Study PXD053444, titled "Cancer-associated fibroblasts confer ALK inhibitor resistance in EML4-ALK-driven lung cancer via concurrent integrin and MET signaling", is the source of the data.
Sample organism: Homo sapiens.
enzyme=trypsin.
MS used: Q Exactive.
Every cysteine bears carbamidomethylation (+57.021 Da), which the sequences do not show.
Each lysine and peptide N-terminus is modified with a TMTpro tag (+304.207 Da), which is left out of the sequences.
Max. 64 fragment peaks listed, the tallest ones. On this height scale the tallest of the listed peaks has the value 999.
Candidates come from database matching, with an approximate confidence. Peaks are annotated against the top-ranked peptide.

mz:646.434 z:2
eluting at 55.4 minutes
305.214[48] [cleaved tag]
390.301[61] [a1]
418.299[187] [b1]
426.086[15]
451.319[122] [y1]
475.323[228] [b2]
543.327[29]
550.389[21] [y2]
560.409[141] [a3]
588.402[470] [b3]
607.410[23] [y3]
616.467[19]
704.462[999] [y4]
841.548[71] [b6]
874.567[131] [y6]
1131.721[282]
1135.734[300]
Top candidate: IGIPGVK
Match probability: 0.99
Other candidates: none found
Formula: C48[13C]14H108N10[15N]4O14 | Theoretical neutral mass: 1290.8521 Da | Share of listed intensity explained: 79% | Cleavages seen: 6 of 6 | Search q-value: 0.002 | Protein's organism: Homo sapiens | Observed mass: 1290.853 Da | Order not shown by the fragments: none